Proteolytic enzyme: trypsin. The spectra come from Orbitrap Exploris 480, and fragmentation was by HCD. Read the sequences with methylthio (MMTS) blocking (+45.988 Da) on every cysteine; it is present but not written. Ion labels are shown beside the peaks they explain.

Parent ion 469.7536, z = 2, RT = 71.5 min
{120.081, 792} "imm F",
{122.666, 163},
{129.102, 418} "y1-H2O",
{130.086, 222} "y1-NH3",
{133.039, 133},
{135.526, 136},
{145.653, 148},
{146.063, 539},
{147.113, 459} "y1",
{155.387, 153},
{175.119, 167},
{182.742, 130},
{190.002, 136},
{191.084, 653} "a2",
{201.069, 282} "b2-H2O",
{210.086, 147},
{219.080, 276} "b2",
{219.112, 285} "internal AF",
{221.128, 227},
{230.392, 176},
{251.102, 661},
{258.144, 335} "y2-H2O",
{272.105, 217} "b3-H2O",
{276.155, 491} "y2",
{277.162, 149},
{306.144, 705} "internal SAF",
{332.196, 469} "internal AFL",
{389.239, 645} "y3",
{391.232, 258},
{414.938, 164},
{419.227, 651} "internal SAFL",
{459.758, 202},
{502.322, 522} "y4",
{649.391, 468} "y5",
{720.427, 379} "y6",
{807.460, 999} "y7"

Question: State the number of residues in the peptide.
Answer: 8 amino acid residues.

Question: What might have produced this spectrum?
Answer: MSAFLIEK
Estimated confidence: high